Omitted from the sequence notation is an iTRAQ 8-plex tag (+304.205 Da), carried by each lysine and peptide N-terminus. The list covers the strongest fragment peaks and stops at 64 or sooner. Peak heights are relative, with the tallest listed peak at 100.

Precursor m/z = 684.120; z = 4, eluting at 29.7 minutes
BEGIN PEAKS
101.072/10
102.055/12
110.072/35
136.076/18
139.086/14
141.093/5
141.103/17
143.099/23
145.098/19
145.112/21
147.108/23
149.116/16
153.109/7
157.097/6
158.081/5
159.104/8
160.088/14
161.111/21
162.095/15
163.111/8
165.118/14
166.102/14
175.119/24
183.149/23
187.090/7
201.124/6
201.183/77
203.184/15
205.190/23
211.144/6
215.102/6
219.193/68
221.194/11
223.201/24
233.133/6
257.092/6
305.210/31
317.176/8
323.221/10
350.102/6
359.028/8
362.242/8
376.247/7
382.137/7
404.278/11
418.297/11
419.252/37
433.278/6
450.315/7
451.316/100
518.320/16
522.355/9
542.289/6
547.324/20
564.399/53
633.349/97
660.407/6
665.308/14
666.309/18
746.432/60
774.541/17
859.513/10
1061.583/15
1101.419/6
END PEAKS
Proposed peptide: NVDLLSDM(+15.99)LQEHDEPILK
Reliability: confident, 99%
Calculated mass: 2732.4516 Da; Matched intensity: 41%; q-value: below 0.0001; Precursor neutral mass: 2732.451 Da; Order not fixed by the main ion series: S6-D7, M8-E14, P15-I16
Annotation:
451.316	y1
633.349	b3
746.432	b4
564.399	y2
419.252	b1
110.072	imm(H)
305.210	tag ion
774.541	y4
518.320	b2
1061.583	b7
102.055	imm(E)
101.072	imm(Q)
859.513	b5
382.137	internal EHD
350.102	internal SDM(+15.99)

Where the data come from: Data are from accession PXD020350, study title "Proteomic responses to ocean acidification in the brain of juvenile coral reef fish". Sample species: Acanthochromis polyacanthus. The sample: material: whole brain; time: juvenile, 5 weeks old; extract: protein, tryptic peptides, SCX fractionated; mixed channels: control and elevated CO2 (short-term, long-term, inter-generational) for sensitive and tolerant parental phenotypes. Protein digestion was performed with trypsin. The peptides were measured on Q Exactive HF.